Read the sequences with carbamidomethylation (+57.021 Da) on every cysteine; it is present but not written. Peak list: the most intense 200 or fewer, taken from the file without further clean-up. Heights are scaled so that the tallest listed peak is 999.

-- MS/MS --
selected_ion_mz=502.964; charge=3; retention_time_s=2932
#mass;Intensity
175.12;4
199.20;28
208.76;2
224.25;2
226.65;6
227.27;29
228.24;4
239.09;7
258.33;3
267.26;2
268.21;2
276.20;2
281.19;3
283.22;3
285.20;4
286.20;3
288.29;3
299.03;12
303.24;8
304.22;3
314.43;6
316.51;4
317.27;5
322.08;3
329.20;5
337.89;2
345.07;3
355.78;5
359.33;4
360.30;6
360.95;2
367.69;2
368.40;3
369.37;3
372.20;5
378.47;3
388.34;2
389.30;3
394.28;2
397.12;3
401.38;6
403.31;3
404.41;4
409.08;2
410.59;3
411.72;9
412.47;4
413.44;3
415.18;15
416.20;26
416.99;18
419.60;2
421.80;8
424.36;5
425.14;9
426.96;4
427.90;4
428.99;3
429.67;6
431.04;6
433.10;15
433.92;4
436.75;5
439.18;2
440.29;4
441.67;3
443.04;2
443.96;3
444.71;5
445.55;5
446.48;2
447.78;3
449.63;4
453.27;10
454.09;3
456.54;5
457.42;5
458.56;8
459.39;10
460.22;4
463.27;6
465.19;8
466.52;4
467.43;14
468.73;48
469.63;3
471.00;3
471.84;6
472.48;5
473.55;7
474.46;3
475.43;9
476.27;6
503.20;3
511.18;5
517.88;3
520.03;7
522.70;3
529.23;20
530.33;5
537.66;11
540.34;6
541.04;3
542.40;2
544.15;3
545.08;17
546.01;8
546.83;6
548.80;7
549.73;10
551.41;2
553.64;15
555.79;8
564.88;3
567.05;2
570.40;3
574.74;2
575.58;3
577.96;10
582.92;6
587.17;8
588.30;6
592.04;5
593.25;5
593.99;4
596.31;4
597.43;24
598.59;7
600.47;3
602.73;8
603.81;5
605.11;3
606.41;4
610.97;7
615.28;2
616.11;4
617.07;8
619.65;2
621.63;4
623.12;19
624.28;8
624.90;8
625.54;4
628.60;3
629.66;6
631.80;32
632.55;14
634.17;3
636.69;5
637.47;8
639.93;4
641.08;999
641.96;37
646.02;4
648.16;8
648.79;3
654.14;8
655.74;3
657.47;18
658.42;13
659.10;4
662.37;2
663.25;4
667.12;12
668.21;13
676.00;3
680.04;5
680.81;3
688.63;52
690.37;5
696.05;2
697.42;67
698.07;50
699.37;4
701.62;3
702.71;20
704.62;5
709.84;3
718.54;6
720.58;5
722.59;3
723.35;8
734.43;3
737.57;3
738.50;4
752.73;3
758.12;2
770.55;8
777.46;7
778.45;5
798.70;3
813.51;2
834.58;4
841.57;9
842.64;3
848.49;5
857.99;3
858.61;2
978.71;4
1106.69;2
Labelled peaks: 199.20 a2, 227.27 b2, 416.20 y3, 597.43 y10 2+, 631.80 y11-H2O 2+, 641.08 y11 2+, 688.63 y12-H2O 2+, 697.42 y12 2+
Rank 1: ILSSQHALQLLQR (prob. 99%)
Modified residues: none; Explained intensity: 52%; Bonds covered: 4 of 12; From protein: Dynein axonemal heavy chain 8 (DNAH8, A0A8V0ZII5); Protein positions: 663-675

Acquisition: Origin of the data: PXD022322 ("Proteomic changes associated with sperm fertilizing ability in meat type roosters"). Species sampled: Gallus gallus. Conditions of this sample: material: spermatozoa. The proteins had been digested by trypsin. Tandem mass spectra were obtained on LTQ Orbitrap Velos. The fragment scans are low resolution (about ±0.5 m/z).